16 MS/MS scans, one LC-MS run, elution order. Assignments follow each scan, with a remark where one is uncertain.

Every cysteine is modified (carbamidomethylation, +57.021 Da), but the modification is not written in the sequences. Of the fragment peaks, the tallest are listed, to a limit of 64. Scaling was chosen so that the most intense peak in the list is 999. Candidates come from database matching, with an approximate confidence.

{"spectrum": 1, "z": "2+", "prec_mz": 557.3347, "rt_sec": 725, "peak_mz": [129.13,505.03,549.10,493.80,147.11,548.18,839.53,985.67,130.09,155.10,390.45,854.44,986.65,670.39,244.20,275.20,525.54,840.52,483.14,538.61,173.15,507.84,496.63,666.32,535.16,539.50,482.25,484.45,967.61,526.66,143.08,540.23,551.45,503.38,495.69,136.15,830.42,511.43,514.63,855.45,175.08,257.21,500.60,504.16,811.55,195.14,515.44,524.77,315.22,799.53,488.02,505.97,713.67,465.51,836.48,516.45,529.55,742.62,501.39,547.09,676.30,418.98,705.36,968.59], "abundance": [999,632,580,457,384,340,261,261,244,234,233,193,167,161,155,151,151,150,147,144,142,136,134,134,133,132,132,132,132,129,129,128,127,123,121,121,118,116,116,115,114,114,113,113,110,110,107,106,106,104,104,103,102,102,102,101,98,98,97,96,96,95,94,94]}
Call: KGEGPISGIKK
ID confidence: secure, 99%
Alternatives: nothing close
PTMs: none
Monoisotopic mass: 1112.6554 Da
Backbone bonds with an ion: 5 of 10
Identified fragments:
  129.13 y1-18
  147.11 y1
  257.21 y2-18
  275.20 y2
  315.22 b3
  548.18 precursor-18(2+)
  742.62 y7
  799.53 y8
  839.53 b9
  840.52 b9 isotope
  967.61 b10
  968.59 b10 isotope
  985.67 y10
  986.65 y10 isotope

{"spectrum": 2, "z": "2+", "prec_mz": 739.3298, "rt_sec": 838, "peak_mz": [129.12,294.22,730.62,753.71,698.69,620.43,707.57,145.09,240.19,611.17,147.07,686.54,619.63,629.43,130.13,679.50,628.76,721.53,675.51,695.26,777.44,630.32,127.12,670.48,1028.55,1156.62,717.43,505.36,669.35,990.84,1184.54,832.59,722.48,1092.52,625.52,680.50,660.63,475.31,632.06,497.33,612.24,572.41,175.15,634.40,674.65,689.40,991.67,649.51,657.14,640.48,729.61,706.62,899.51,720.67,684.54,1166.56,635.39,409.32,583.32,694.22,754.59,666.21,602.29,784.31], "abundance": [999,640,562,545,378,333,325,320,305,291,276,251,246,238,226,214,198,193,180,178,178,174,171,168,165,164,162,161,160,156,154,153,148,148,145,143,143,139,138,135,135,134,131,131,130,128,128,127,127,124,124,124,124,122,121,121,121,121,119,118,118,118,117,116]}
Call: EKKEDM(ox)EYDFK
ID confidence: secure, 99%
Alternatives: nothing close
PTMs: oxidation on M6
Monoisotopic mass: 1476.6443 Da
Backbone bonds with an ion: 6 of 10
Identified fragments:
  129.12 y1-18
  147.07 y1
  240.19 b2-18
  294.22 y2
  409.32 y3
  497.33 b4-18
  572.41 y4
  730.62 precursor-18(2+)
  777.44 b6
  1092.52 y8
  1166.56 b9-18
  1184.54 b9

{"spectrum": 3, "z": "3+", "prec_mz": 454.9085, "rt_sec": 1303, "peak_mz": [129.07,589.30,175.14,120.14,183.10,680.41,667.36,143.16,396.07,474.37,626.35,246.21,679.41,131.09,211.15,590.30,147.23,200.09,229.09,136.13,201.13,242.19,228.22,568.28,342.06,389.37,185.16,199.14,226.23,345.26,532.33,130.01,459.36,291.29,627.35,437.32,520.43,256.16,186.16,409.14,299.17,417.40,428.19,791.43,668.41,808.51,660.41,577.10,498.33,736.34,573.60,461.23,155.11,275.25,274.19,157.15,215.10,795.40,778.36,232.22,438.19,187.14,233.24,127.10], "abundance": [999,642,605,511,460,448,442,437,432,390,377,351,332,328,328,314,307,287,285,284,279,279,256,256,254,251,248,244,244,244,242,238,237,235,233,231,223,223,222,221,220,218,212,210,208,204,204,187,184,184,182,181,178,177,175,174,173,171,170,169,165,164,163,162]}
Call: IPLANVQEAHDR
ID confidence: favoured, 70%
Alternatives: nothing close
Identified fragments:
  157.15 y1-18
  175.14 y1
  183.10 a2
  211.15 b2
  498.33 y4
  520.43 y9(2+)
  577.10 y10(2+)
  736.34 b7

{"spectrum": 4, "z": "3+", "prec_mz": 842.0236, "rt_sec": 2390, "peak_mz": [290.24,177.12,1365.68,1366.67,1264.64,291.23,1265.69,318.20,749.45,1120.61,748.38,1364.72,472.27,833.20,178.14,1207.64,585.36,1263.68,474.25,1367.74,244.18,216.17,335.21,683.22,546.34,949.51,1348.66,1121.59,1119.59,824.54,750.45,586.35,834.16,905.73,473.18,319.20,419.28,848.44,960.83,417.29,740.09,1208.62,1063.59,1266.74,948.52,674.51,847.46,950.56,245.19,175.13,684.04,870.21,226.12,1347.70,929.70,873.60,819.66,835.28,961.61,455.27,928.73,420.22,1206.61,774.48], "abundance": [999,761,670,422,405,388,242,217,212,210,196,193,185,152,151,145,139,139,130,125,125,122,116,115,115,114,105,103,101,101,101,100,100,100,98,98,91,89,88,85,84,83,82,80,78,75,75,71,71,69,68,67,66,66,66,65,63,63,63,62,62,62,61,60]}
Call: NEDDIQAACNELDDM(ox)EVENRK
ID confidence: probable, 90%
Alternatives: nothing close
PTMs: oxidation on M15
Monoisotopic mass: 2523.0490 Da
Backbone bonds with an ion: 8 of 20
Identified fragments:
  216.17 a2
  226.12 b2-18
  244.18 b2
  417.29 y3
  474.25 b4
  546.34 y4
  774.48 y6
  870.21 y14(2+)
  905.73 y15(2+)
  1264.64 y10
  1265.69 y10 isotope

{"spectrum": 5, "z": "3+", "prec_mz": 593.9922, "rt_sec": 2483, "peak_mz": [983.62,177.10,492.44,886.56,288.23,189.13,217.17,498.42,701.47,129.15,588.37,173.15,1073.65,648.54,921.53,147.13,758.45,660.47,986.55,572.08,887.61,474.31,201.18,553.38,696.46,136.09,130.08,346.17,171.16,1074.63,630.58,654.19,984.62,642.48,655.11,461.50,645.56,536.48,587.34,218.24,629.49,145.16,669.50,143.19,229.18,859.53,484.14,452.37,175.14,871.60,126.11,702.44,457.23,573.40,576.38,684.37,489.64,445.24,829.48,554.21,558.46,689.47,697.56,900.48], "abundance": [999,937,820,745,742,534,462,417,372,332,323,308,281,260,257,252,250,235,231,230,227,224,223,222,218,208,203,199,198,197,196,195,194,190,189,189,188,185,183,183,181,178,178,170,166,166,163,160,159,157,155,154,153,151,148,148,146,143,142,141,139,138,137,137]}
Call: TAEPHPLLPGTIYTAAK
ID confidence: probable, 90%
Alternatives: nothing close
PTMs: none
Monoisotopic mass: 1778.9567 Da
Backbone bonds with an ion: 4 of 16
Identified fragments:
  129.15 y1-18
  136.09 Imm-Y
  145.16 a2 or y3(2+)
  147.13 y1
  173.15 b2
  201.18 y2-17
  461.50 y9(2+) or y13(3+)
  498.42 b10-18(2+)
  553.38 y5
  588.37 precursor-18(3+)
  859.53 b8
  921.53 y9

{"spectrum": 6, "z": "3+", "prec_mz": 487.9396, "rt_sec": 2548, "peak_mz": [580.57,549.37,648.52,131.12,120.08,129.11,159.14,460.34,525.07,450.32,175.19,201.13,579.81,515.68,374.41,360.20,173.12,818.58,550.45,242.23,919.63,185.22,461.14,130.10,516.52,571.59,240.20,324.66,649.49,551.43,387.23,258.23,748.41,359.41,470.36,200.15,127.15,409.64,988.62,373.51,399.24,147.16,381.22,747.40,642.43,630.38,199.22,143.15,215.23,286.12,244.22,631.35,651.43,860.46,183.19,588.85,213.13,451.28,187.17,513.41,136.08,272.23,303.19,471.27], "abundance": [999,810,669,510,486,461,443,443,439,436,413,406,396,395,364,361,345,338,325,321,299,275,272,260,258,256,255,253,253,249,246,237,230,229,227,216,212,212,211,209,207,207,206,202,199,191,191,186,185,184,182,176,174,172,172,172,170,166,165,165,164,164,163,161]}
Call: GDLQETGLVVFKR
ID confidence: secure, 99%
Alternatives: nothing close
PTMs: none
Monoisotopic mass: 1460.7987 Da
Backbone bonds with an ion: 11 of 12
Identified fragments:
  120.08 Imm-F
  173.12 b2
  175.19 y1
  258.23 a3
  286.12 b3
  303.19 y2
  381.22 y6(2+)
  450.32 y3
  451.28 y3 isotope
  460.34 y8(2+)
  525.07 y9(2+)
  549.37 y4
  550.45 y4 isotope
  571.59 b11-18(2+)
  580.57 b11(2+)
  588.85 y10(2+)
  648.52 y5
  649.49 y5 isotope
  818.58 y7
  919.63 y8

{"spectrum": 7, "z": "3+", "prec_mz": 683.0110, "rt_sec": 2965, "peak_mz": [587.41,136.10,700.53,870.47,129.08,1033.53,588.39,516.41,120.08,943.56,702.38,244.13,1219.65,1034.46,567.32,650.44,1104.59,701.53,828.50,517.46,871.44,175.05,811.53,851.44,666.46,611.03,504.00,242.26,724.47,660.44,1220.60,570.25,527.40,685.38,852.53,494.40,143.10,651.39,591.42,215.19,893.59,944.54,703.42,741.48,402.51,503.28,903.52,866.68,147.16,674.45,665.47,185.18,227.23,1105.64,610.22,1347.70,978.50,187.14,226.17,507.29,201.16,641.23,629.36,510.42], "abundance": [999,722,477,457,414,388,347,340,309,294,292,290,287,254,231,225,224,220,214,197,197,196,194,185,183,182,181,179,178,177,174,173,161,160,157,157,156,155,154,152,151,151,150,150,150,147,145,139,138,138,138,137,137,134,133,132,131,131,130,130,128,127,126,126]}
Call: LQERVDEYADQIANLNR
ID confidence: secure, 99%
Alternatives: nothing close
PTMs: none
Monoisotopic mass: 2046.0130 Da
Backbone bonds with an ion: 11 of 16
Identified fragments:
  136.10 Imm-Y
  175.05 y1
  242.26 b2
  516.41 y4
  527.40 b4
  587.41 y5
  588.39 y5 isotope
  610.22 b10(2+)
  665.47 b11-18(2+)
  674.45 b11(2+)
  700.53 y6
  701.53 y6 isotope
  702.38 y12-18(2+)
  741.48 b6
  811.53 y7-17
  828.50 y7
  870.47 b7
  871.44 b7 isotope
  903.52 y15(2+)
  943.56 y8
  944.54 y8 isotope
  1033.53 b8
  1034.46 b8 isotope
  1104.59 b9
  1105.64 b9 isotope
  1219.65 b10
  1220.60 b10 isotope
  1347.70 b11

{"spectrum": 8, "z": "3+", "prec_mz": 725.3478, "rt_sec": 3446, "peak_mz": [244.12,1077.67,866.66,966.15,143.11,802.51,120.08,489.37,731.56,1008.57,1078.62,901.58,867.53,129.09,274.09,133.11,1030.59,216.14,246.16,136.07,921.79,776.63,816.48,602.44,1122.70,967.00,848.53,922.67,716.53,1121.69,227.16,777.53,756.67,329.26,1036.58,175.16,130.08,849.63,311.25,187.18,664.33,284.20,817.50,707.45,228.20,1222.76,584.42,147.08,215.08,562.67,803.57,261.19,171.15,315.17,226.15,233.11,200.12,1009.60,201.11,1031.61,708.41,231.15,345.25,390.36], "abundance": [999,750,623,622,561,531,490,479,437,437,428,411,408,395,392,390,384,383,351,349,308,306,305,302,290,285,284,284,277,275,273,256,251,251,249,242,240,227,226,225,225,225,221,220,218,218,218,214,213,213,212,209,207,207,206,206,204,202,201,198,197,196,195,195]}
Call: DQAQYQLCHEVAEIGGSIR
ID confidence: secure, 99%
Alternatives: nothing close
PTMs: only the fixed ones
Monoisotopic mass: 2173.0222 Da
Backbone bonds with an ion: 11 of 18
Identified fragments:
  136.07 Imm-Y
  175.16 y1
  216.14 a2
  226.15 b2-18
  227.16 b2-17
  244.12 b2
  315.17 b3
  489.37 y5
  584.42 y11(2+) or y6-18
  602.44 y6
  664.33 y12(2+)
  731.56 y7
  802.51 y8
  803.57 y8 isotope
  866.66 y15(2+)
  901.58 y9
  966.15 y17(2+)
  1030.59 y10
  1031.61 y10 isotope

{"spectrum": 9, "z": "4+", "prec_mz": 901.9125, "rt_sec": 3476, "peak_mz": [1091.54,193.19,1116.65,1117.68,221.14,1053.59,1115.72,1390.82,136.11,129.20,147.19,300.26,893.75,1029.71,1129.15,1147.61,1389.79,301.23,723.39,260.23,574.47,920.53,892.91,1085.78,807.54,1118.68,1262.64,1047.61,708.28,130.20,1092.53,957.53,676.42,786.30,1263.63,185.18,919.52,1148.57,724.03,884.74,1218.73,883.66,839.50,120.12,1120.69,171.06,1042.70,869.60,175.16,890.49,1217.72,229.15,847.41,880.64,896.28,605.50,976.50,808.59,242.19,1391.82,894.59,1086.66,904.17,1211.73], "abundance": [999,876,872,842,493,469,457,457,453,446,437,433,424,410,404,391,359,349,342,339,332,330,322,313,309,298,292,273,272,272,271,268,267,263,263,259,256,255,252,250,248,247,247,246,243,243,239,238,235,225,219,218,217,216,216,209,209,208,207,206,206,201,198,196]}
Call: GYIDASEDGFKKFNDDGQELIDGNHYASEEIK
ID confidence: probable, 90%
Alternatives: nothing close
PTMs: none
Monoisotopic mass: 3603.6278 Da
Backbone bonds with an ion: 13 of 31
Identified fragments:
  120.12 Imm-F
  129.20 y1-18
  136.11 Imm-Y
  147.19 y1
  193.19 a2
  221.14 b2
  242.19 y2-18
  260.23 y2
  574.47 y10(2+)
  605.50 y5
  676.42 y6
  708.28 a7
  839.50 y7
  890.49 b9-18
  957.53 y25(3+)
  976.50 y8
  1091.54 y29(3+)
  1115.72 b20(2+)
  1129.15 y30(3+)
  1147.61 y10
  1148.57 y10 isotope
  1211.73 y21(2+)
  1262.64 y11
  1263.63 y11 isotope

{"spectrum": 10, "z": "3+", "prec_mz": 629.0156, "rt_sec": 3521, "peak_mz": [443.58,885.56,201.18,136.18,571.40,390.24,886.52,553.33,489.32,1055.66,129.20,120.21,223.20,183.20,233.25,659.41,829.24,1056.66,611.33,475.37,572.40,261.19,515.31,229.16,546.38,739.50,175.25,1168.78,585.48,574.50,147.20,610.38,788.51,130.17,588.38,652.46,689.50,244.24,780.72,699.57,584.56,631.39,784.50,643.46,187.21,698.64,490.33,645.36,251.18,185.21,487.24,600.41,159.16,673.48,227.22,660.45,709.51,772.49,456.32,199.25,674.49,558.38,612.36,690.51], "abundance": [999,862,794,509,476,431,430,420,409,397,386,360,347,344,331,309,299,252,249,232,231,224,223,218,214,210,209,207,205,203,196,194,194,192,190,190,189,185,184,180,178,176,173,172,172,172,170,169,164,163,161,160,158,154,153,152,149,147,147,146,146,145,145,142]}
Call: EVPYEVIGLPDDKIGIK
ID confidence: secure, 99%
Alternatives: nothing close
PTMs: none
Monoisotopic mass: 1884.0244 Da
Backbone bonds with an ion: 11 of 16
Identified fragments:
  129.20 y1-18
  136.18 Imm-Y
  147.20 y1
  159.16 y3(2+)
  201.18 a2
  229.16 b2
  390.24 y11(3+)
  443.58 y8(2+)
  489.32 b4
  490.33 b4 isotope
  553.33 y15(3+)
  558.38 y5
  600.41 b5-18
  673.48 y6
  780.72 y14(2+)
  788.51 y7
  829.24 y15(2+)
  885.56 y8
  886.52 y8 isotope
  1055.66 y10
  1056.66 y10 isotope
  1168.78 y11

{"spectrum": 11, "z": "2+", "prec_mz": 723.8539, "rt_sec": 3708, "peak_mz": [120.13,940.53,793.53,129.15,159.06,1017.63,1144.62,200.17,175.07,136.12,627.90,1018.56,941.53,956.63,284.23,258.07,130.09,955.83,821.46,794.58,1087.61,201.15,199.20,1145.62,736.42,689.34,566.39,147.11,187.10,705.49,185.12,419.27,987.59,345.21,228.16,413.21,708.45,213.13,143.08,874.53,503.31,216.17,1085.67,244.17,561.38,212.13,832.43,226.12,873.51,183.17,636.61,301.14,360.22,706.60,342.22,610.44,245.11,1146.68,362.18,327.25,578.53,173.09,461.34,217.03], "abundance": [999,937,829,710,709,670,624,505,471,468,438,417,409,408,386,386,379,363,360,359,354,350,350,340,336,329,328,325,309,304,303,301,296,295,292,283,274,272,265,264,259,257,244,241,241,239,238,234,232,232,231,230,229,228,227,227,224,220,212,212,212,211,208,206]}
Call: SSQGFFGGLFGGASK
ID confidence: secure, 99%
Alternatives: nothing close
PTMs: none
Monoisotopic mass: 1445.6939 Da
Backbone bonds with an ion: 9 of 14
Identified fragments:
  120.13 Imm-F
  129.15 y1-18
  147.11 y1 or a2
  175.07 b2
  216.17 y2-18
  342.22 b4-18
  345.21 y4-17
  360.22 b4
  362.18 y4
  419.27 y5
  566.39 y6
  736.42 y8
  793.53 y9
  794.58 y9 isotope
  940.53 y10
  941.53 y10 isotope
  1085.67 b11
  1087.61 y11
  1144.62 y12
  1145.62 y12 isotope

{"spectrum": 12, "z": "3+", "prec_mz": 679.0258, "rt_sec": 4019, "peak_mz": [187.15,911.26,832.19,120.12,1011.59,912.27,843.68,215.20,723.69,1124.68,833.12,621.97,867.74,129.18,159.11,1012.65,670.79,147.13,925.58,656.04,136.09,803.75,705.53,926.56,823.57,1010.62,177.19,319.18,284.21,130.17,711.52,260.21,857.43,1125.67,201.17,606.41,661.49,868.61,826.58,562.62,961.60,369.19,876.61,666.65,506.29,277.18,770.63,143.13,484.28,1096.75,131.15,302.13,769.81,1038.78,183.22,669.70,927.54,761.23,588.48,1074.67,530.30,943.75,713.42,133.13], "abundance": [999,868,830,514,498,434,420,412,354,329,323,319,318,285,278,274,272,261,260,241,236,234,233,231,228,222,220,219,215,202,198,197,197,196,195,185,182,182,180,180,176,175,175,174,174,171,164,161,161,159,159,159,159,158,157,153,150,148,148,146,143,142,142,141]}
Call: DVSAGCNSGLLGIRDFLLK
ID confidence: secure, 99%
Alternatives: nothing close
PTMs: only the fixed ones
Monoisotopic mass: 2034.0568 Da
Backbone bonds with an ion: 9 of 18
Identified fragments:
  120.12 Imm-F
  129.18 y1-18
  147.13 y1
  187.15 a2
  215.20 b2
  260.21 y2
  284.21 b3-18
  302.13 b3
  666.65 y12(2+)
  723.69 y13(2+)
  803.75 y14(2+)
  832.19 y15(2+) or b16(2+)
  867.74 y16(2+)
  911.26 y17(2+)
  961.60 y8
  1074.67 y9

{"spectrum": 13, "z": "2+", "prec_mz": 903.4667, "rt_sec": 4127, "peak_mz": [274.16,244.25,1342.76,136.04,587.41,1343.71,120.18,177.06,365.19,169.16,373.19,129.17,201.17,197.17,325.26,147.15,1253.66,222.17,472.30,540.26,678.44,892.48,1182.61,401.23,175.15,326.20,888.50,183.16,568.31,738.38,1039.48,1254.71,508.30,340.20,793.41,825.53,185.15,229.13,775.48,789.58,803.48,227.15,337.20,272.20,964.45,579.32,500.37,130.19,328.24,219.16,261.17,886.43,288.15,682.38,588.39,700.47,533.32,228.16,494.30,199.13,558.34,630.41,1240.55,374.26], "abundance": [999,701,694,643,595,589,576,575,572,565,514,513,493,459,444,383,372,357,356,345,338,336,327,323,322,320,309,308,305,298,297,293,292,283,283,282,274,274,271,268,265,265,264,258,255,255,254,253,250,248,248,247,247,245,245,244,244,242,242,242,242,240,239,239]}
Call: DLPVQAEDLFVATYPK
ID confidence: secure, 99%
Alternatives: nothing close
PTMs: none
Monoisotopic mass: 1804.9247 Da
Backbone bonds with an ion: 9 of 15
Identified fragments:
  120.18 Imm-F
  129.17 y1-18
  136.04 Imm-Y
  147.15 y1
  201.17 a2
  227.15 y2-17
  229.13 b2
  244.25 y2
  508.30 y4
  579.32 y5
  678.44 y6
  682.38 y12-18(2+)
  789.58 y14(2+)
  825.53 y7
  964.45 b9-17
  1182.61 y10
  1253.66 y11
  1254.71 y11 isotope

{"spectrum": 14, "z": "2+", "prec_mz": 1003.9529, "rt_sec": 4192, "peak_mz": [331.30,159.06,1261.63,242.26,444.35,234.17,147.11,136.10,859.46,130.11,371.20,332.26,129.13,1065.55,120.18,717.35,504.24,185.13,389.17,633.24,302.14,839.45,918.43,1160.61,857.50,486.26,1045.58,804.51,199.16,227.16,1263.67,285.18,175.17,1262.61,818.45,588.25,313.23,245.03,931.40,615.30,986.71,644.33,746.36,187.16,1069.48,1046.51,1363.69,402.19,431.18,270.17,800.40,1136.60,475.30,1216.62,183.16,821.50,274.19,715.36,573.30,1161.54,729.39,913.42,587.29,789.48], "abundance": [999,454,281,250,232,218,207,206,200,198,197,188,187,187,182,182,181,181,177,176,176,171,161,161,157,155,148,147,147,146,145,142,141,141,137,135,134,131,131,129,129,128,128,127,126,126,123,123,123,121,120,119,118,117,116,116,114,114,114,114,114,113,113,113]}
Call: DSWDEITDWTNAEIPSK
ID confidence: secure, 99%
Alternatives: nothing close
PTMs: none
Monoisotopic mass: 2005.8905 Da
Backbone bonds with an ion: 13 of 16
Identified fragments:
  129.13 y1-18
  130.11 y1-17
  147.11 y1
  159.06 Imm-W
  175.17 a2
  185.13 b2-18
  234.17 y2
  313.23 y3-18
  331.30 y3
  371.20 b3-18
  389.17 b3
  444.35 y4
  486.26 b4-18
  504.24 b4
  573.30 y5
  615.30 b5-18
  633.24 b5
  644.33 y6
  746.36 b6
  859.46 y8
  1045.58 y9
  1160.61 y10
  1161.54 y10 isotope
  1261.63 y11
  1262.61 y11 isotope
  1363.69 b11

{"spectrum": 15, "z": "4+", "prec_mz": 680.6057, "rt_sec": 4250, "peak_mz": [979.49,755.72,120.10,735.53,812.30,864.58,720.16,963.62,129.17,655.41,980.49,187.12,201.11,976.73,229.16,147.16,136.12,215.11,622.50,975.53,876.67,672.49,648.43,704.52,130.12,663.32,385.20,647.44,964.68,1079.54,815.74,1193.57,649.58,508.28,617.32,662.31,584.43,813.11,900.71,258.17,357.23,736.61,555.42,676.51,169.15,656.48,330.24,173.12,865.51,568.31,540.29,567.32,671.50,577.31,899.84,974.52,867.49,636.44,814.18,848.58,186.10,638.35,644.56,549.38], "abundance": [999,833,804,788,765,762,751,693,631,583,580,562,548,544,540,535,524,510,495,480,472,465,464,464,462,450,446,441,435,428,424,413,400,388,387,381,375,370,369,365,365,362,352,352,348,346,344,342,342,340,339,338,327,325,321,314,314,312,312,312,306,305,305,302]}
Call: VEQINAIAEELASLEYSKIDEVQK
ID confidence: secure, 99%
Alternatives: nothing close
PTMs: none
Monoisotopic mass: 2718.3964 Da
Backbone bonds with an ion: 10 of 23
Identified fragments:
  129.17 y1-18
  136.12 Imm-Y
  147.16 y1
  201.11 a2
  229.16 b2
  357.23 b3
  584.43 b5
  655.41 b6
  720.16 y12(2+)
  755.72 y13(2+)
  812.30 y14(2+)
  876.67 y15(2+)
  976.73 y17(2+)

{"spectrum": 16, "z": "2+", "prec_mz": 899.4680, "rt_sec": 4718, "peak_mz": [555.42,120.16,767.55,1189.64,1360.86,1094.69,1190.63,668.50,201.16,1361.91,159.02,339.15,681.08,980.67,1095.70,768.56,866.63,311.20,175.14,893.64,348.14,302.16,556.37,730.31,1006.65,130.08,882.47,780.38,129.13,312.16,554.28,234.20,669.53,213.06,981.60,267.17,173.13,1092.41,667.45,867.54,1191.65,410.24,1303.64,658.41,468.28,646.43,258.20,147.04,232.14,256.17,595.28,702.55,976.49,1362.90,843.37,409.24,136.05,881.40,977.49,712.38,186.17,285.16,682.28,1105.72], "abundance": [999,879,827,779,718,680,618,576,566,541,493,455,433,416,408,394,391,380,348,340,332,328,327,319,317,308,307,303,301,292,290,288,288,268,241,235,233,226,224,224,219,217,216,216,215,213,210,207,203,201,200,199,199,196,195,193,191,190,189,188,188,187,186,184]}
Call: WDESWNNVVLPLLGR
ID confidence: secure, 99%
Alternatives: nothing close
PTMs: none
Monoisotopic mass: 1796.9210 Da
Backbone bonds with an ion: 9 of 14
Identified fragments:
  175.14 y1
  232.14 y2
  285.16 b2-17
  302.16 b2
  555.42 y5
  556.37 y5 isotope
  668.50 y6
  669.53 y6 isotope
  767.55 y7
  768.56 y7 isotope
  866.63 y8
  867.54 y8 isotope
  980.67 y9
  981.60 y9 isotope
  1094.69 y10
  1095.70 y10 isotope

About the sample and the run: Taxon: Exaiptasia diaphana. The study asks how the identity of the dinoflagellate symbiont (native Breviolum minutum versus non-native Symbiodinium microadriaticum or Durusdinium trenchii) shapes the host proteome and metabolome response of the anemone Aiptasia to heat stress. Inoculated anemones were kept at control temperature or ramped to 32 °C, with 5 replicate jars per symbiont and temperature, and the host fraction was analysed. Recorded for this sample: material: host tissue fraction (symbionts removed). Protease: trypsin. Tandem mass spectra were obtained on Orbitrap Fusion Lumos by means of HCD fragmentation. Low-resolution MS/MS; allow 0.5 m/z on fragment masses.